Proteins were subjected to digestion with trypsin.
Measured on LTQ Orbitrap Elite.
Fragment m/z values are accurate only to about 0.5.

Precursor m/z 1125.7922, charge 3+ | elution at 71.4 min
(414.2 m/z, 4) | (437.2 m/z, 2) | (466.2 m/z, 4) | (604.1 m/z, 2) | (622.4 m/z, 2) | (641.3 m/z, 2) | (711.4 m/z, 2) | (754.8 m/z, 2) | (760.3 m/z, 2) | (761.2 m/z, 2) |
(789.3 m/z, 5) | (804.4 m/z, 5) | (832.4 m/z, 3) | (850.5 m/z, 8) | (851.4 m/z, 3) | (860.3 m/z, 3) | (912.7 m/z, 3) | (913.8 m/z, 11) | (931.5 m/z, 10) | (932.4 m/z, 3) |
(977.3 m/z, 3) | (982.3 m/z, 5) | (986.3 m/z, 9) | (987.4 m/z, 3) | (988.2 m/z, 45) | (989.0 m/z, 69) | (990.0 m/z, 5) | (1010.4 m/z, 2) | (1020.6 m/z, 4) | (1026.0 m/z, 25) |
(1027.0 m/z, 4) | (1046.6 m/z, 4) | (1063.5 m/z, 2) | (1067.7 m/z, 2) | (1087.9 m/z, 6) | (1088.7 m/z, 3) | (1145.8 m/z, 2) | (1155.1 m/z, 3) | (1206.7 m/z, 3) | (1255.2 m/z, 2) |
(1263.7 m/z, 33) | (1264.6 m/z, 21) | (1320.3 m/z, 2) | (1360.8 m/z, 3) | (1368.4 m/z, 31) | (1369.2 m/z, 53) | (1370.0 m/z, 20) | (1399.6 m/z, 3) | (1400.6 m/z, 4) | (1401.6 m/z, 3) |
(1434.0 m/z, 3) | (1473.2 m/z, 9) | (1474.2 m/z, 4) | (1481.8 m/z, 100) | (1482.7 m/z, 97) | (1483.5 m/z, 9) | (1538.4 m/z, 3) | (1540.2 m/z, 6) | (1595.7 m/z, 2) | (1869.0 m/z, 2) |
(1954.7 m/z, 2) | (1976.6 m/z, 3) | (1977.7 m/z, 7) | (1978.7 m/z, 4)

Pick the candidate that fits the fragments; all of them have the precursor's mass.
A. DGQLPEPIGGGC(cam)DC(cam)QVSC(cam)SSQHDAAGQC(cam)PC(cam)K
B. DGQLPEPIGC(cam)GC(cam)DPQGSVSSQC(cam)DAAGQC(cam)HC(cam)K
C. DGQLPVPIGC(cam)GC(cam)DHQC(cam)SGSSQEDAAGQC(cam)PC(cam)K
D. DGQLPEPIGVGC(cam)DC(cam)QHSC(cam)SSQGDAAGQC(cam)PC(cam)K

Answer: B
Count of matched b and y ions: 8 for A, 23 for B, 5 for C and 8 for D.

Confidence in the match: secure, 99%
Fragment assignments: 1481.8 is y27^2, 989.0 is y18^2, 988.2 is y27^3, 1263.7 is y23^2, 1368.4 is y25^2, 1026.0 is y28^3, 931.5 is y8, 850.5 is b8, 789.3 is y6, 466.2 is y8^2, 414.2 is b4, 932.4 is y8 13C, 1399.6 is b13, 1155.1 is y21^2, 1206.7 is y10, 1538.4 is y28^2, 860.3 is y7, 851.4 is b8 13C, 1954.7 is b19, 1320.3 is y24^2, 1067.7 is b10, 711.4 is y12^2